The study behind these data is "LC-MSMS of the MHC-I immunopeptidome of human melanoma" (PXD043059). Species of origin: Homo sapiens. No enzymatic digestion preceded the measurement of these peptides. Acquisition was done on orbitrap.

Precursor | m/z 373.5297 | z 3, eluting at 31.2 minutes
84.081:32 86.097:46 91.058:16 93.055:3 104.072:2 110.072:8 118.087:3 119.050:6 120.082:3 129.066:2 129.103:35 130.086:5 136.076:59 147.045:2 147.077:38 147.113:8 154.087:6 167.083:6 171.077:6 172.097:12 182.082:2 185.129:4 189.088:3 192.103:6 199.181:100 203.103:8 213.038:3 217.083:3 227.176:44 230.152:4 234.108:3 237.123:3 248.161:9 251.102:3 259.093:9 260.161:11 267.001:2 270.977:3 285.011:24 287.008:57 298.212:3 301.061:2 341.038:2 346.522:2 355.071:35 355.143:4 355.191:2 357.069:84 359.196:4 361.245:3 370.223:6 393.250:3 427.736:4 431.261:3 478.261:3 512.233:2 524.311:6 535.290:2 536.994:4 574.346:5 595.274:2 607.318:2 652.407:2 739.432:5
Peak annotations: 147.113 y1; 248.161 y2; 361.245 y3; 524.311 y4; 652.407 y5; 739.432 y6; 370.223 y6^2+; 427.736 y7^2+; 478.261 y8^2+; 595.274 b5; 129.103 y1-H2O; 130.086 y1-NH3; 230.152 y2-H2O; 237.123 a2; 84.081 immonium K-NH3; 86.097 immonium L/I; 136.076 immonium Y
Peptide: YTDSKYITK
Confidence in the match: 0.99
Elemental formula: C51H79N11O17 | Precursor error: +1.5 ppm | Matched intensity: 30% | Bond coverage: 8 of 8 | Source protein: Poly(A)-specific ribonuclease PARN (PARN, O95453) | Residues: 78-86 | Taxon: Homo sapiens | Neutral mass: 1117.567 Da